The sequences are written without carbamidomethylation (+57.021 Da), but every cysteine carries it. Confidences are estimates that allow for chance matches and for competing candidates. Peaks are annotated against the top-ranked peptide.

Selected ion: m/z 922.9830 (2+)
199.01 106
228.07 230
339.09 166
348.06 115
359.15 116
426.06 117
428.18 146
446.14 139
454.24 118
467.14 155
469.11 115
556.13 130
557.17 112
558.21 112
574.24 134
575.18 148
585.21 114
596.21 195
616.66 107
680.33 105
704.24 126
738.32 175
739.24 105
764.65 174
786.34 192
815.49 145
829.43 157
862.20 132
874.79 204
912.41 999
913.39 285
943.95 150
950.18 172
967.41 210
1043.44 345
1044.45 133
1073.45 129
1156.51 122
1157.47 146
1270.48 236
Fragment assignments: 446.14 -> y4, 574.24 -> y5 +Q, 815.49 -> y7 +LQ, 912.41 -> y8 +P, 1043.44 -> y9 +M, 1156.51 -> y10 +L, 1270.48 -> y11 +N, 348.06 -> b3 +FAE, 575.18 -> b5 +NL, 428.18 -> y4-18, 556.13 -> y5-18, 558.21 -> b5-17, 913.39 -> y8 13C, 1044.45 -> y9 13C
Best candidate: FAENLNLMPLQQEGLK
Estimated confidence: secure, 99%
Not ruled out: -
PTMs: none | Molecular formula: C82H133N21O25S | Calculated mass: 1843.9502 Da | Precursor error: +0.7 ppm | Share of listed intensity explained: 45% | Cleavages seen: 8 of 15 | Protein match: Squalene-hopene cyclase (Tery_0727, Q118B5) | Residues: 225-240 | Species: Trichodesmium erythraeum | Observed mass: 1843.951 Da | Order not shown by the fragments: F1-E3, N4-L5, L10-Q11, E13-K16

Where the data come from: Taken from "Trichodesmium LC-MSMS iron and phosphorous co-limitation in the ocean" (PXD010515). Species: Trichodesmium erythraeum IMS101. Trichodesmium erythraeum IMS101 was grown under replete, iron-limited, phosphorus-limited and Fe/P co-limited conditions. Cell lines had been selected under 380 or 750 ppm CO2 for about 7 years. The study compares label-free proteomes across nutrient and CO2 treatments with three biological replicates each. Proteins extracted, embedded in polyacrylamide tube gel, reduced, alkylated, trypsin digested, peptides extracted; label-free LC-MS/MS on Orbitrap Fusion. Sample conditions: strain: IMS101. The proteins were cleaved with trypsin. What were the spectra measured on? Orbitrap Fusion. Expect fragment mass errors of up to 0.5 m/z.